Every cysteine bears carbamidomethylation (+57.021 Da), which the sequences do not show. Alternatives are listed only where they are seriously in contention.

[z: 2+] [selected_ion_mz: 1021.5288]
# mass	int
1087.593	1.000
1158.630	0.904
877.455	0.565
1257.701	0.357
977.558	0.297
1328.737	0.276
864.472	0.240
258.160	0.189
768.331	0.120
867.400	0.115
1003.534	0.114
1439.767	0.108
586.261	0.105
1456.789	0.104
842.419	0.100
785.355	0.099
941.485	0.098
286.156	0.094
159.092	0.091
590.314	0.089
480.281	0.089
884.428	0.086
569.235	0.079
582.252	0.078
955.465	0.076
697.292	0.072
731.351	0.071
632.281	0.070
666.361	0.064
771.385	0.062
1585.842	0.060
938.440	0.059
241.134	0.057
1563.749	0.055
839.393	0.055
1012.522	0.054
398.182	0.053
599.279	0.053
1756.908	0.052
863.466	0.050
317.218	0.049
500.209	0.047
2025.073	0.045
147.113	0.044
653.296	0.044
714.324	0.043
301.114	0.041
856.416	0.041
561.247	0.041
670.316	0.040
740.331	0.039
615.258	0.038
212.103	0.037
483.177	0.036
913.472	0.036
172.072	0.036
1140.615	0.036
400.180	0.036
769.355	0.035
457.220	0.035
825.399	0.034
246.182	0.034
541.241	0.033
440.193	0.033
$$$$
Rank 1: WVGNEQAVAPLPNWYAVK
Assignment confidence: 99%
Close rivals: n/a
Mods: none
Intensity explained: 75%
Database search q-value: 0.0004
Protein match: alpha-L-fucosidase (NEMVEDRAFT_v1g203311, A7RWS4)
Taxon: Nematostella vectensis
Measured neutral mass: 2041.043 Da
Residues whose order the peaks leave open: W1-V2, G3-N4, P10-L11, P12-N13
Fragment matches: 147.113 is y1+, 246.182 is y2+, 317.218 is y3+, 480.281 is y4+, 666.361 is y5+, 877.455 is y7+, 1087.593 is y9+, 1158.630 is y10+, 1257.701 is y11+, 1328.737 is y12+, 1456.789 is y13+, 1585.842 is y14+, 1756.908 is y16+, 286.156 is b2+, 457.220 is b4+, 586.261 is b5+, 714.324 is b6+, 785.355 is b7+, 884.428 is b8+, 955.465 is b9+, 1439.767 is y13-NH3+, 440.193 is b4-NH3+, 569.235 is b5-NH3+, 697.292 is b6-NH3+, 768.331 is b7-NH3+, 867.400 is b8-NH3+, 938.440 is b9-NH3+, 258.160 is a2+, 1012.522 is p-H2O++, 172.072 is GN internal, 212.103 is PN internal, 301.114 is GNE internal, 398.182 is PNW internal, 400.180 is VGNE internal, 561.247 is PNWY internal, 632.281 is PNWYA internal, 731.351 is PNWYAV internal, 771.385 is PLPNWY internal, 159.092 is immonium W

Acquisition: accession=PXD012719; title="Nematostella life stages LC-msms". Origin (species): Nematostella vectensis. The protease used was trypsin. Spectra from Q Exactive. Fragment peaks have been charge-reduced to 1+ wherever their charge could be determined.